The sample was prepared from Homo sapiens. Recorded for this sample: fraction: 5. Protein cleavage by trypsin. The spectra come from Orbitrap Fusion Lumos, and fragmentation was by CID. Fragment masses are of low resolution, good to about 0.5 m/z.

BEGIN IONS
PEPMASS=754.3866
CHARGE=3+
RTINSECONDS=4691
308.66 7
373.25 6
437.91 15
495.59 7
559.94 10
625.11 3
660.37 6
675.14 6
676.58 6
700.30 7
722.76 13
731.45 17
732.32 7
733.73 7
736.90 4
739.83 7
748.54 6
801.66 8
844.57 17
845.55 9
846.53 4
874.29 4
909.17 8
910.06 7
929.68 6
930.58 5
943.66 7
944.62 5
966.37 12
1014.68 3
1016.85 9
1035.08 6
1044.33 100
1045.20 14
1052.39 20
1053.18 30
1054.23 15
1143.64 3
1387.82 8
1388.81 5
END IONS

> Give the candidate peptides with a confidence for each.
- (+229.16)-TISEAIVAEEDEEGRLDR, probability 99%

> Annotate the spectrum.
y5^2 at 308.66, y6^2 at 373.25, y7^2 at 437.91, y9^2 at 559.94, b5 at 731.45, b5 13C at 732.32, prec-18^3 at 748.54, y14^2 at 801.66, b6 at 844.57, b6 13C at 845.55, b7 at 943.66, b7 13C at 944.62, y17^2 at 966.37, b8 at 1014.68, b17-18^2 at 1035.08, b17^2 at 1044.33, b9 at 1143.64, b11 at 1387.82, b11 13C at 1388.81